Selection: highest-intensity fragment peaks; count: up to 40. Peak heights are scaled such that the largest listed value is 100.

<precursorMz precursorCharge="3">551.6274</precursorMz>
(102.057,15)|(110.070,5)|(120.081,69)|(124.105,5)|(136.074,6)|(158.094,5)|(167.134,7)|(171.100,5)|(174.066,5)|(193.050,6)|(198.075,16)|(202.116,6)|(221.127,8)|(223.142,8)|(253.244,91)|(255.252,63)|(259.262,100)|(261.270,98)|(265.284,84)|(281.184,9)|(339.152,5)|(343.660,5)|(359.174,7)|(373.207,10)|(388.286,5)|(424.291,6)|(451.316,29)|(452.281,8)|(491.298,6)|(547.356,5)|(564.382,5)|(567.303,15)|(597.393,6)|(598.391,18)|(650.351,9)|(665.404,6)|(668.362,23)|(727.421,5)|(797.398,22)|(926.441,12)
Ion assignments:
120.081 immonium F
451.316 y1
668.362 b3
797.398 b4
598.391 y2
567.303 b2
926.441 b5
650.351 b3-H2O
452.281 b1
424.291 a1
727.421 y3
Leading candidate: [+304.2071]-FDTEEEFK[+304.2071], 99%
Chemical formula: C63[13C]14H115N11[15N]4O24
Calculated monoisotopic mass: 1651.8590 Da
Intensity explained: 27%
Cleavages seen: 7 of 7
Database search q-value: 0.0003
Precursor neutral mass: 1651.860 Da

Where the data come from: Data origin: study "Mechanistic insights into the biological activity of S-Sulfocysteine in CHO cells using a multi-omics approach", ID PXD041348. Species: Cricetulus griseus. Sample conditions: run type: fraction series; strain: CHO-K1 GS; material: cells; extract: tryptic peptides, high pH reversed-phase fraction; fraction: fraction 1. Proteins were proteolysed with trypsin. The instrument was timsTOF Pro.